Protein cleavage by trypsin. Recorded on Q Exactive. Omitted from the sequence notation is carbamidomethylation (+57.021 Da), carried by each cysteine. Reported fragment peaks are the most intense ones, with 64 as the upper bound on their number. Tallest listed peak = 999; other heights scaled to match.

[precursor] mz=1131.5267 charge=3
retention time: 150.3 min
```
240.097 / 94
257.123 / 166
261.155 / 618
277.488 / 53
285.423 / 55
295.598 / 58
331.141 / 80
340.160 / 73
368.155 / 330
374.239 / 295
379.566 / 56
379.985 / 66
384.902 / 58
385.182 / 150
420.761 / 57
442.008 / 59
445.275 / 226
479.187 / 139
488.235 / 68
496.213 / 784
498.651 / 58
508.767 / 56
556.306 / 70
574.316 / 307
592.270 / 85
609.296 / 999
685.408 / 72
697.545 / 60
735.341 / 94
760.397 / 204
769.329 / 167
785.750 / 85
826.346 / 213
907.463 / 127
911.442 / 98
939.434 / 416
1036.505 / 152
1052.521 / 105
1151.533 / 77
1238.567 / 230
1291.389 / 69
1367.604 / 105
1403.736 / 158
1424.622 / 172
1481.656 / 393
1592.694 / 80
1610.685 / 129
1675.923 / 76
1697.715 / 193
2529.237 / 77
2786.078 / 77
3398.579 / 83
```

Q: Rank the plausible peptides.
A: [-17.0265]-QGAQQLCGILGVSASELSEGGESDEFWEALGGK
ID confidence: secure, 99%
Runners-up: nothing close

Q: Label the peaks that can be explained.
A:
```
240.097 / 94 [b3+]
257.123 / 166 [QQ internal]
261.155 / 618 [y3+]
277.488 / 53 [?]
285.423 / 55 [?]
295.598 / 58 [?]
331.141 / 80 [LCG internal]
340.160 / 73 [a4+]
368.155 / 330 [b4+]
374.239 / 295 [y4+]
379.566 / 56 [?]
379.985 / 66 [?]
384.902 / 58 [?]
385.182 / 150 [GAQQ internal]
420.761 / 57 [?]
442.008 / 59 [?]
445.275 / 226 [y5+]
479.187 / 139 [b5-NH3+]
488.235 / 68 [?]
496.213 / 784 [b5+]
498.651 / 58 [?]
508.767 / 56 [?]
556.306 / 70 [y6-H2O+]
574.316 / 307 [y6+]
592.270 / 85 [b6-NH3+]
609.296 / 999 [b6+]
685.408 / 72 [?]
697.545 / 60 [?]
735.341 / 94 [?]
760.397 / 204 [y7+]
769.329 / 167 [b7+]
785.750 / 85 [?]
826.346 / 213 [b8+]
907.463 / 127 [y8+]
911.442 / 98 [a9+]
939.434 / 416 [b9+]
1036.505 / 152 [y9+]
1052.521 / 105 [b10+]
1151.533 / 77 [y10+]
1238.567 / 230 [y11+]
1291.389 / 69 [?]
1367.604 / 105 [y12+]
1403.736 / 158 [?]
1424.622 / 172 [y13+]
1481.656 / 393 [y14+]
1592.694 / 80 [y15-H2O+]
1610.685 / 129 [y15+]
1675.923 / 76 [?]
1697.715 / 193 [y16+]
2529.237 / 77 [?]
2786.078 / 77 [?]
3398.579 / 83 [?]
```

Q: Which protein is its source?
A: Gelsolin (GSN, A0A671YZN2), residues 605 to 637.